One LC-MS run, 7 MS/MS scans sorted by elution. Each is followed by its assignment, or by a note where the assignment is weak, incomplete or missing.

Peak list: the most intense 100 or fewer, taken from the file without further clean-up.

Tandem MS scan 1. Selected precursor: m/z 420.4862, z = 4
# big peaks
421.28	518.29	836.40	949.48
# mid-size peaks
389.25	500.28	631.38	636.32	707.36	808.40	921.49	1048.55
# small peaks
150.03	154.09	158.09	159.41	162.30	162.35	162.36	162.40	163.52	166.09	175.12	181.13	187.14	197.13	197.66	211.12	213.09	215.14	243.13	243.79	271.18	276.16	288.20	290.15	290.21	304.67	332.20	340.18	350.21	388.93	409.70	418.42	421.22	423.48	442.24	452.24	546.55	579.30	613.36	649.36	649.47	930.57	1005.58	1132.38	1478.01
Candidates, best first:
1) ARVDHGAEIVIETLR	confident, 99%
Peak assignments: 175.12 = y1, 288.20 = y2, 389.25 = y3, 518.29 = y4, 631.38 = y5, 442.24 = b4, 579.30 = b5, 290.15 = b5++, 636.32 = b6, 707.36 = b7, 836.40 = b8, 949.48 = b9, 1048.55 = b10, 158.09 = y1-NH3, 271.18 = y2-NH3, 500.28 = y4-H2O, 613.36 = y5-H2O, 211.12 = b2-NH3, 409.70 = b8-H2O++, 808.40 = a8, 921.49 = a9, 187.14 = internal-TL-CO, 197.13 = internal-TL-H2O, 215.14 = internal-TL, 243.13 = internal-EI

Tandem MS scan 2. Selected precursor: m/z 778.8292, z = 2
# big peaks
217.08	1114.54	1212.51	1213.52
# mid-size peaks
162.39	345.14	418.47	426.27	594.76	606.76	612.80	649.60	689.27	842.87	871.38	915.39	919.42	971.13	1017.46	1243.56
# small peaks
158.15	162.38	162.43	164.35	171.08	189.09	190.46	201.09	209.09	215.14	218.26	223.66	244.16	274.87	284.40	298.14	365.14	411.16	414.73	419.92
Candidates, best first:
1) SEQPAEFEDIS(+79.97)PK	confident, 99%
Peak assignments: 244.16 = y2, 411.16 = y3, 915.39 = y7, 1212.51 = y10, 606.76 = y10++, 217.08 = b2, 345.14 = b3, 426.27 = y4-H3PO4, 1114.54 = y10-H3PO4, 189.09 = a2, 201.09 = internal-AE, 689.27 = internal-PAEFED, 1213.52 = y10 iso1

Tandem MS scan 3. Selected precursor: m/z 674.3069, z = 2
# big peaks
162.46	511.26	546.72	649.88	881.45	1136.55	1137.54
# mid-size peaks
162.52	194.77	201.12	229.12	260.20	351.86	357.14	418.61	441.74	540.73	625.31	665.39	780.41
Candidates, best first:
1) IDS(+79.97)ATDLEYLK	confident, 98%
Peak assignments: 260.20 = y2, 665.39 = y5, 780.41 = y6, 881.45 = y7, 229.12 = b2, 511.26 = y9-H3PO4++, 1136.55 = y10-H3PO4, 201.12 = a2, 625.31 = p-H3PO4++

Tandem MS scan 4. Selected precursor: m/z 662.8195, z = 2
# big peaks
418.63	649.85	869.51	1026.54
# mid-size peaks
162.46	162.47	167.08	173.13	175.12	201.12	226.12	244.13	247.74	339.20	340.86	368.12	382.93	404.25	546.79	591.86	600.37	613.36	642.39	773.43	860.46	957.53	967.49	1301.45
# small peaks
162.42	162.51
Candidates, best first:
1) SLS(+79.97)PSMGPILSR	confident, 98%
Peak assignments: 175.12 = y1, 642.39 = y6, 773.43 = y7, 860.46 = y8, 957.53 = y9, 201.12 = b2, 368.12 = b3, 1026.54 = y10-H3PO4, 173.13 = a2

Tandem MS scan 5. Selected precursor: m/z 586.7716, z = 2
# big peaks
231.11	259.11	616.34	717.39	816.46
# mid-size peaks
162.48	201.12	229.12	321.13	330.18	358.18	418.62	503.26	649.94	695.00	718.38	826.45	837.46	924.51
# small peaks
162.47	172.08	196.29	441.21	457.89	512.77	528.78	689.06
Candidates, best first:
1) (+42.01)-S(+79.97)FVTLNNGAK	fairly confident, 90%
Peak assignments: 503.26 = y5, 616.34 = y6, 717.39 = y7, 816.46 = y8, 201.12 = y2-NH3, 259.11 = b2-H3PO4, 358.18 = b3-H3PO4

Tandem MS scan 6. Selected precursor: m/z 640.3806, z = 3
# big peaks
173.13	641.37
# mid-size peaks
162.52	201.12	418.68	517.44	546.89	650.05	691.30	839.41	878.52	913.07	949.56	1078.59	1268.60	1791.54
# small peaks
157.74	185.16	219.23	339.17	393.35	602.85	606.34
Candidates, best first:
1) TVIVTTILEAPYVMLKK	fairly confident, 90%
Peak assignments: 878.52 = y7, 949.56 = y8, 1078.59 = y9, 201.12 = b2, 173.13 = a2

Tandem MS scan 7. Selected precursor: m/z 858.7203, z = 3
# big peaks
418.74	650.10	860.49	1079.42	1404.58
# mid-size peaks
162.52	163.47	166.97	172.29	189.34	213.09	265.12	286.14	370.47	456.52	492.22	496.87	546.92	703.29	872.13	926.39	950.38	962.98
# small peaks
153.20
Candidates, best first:
1) (+42.01)-AATGNEEQTLLPDIEEEAEGMER	tentative, 60%
Peak assignments: 492.22 = y4, 950.38 = y8, 1079.42 = y9, 1404.58 = y12, 286.14 = b3, 213.09 = internal-PD

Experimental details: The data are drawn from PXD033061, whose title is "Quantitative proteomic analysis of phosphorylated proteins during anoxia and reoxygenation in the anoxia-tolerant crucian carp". The sample material stems from Carassius carassius. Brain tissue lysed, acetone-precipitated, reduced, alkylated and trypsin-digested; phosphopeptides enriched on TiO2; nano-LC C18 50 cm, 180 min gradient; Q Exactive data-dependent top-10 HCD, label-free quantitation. Recorded for this sample: material: brain; extract: phosphopeptides (TiO2 enrichment). The proteins were cleaved with trypsin. The mass spectrometer was Q Exactive.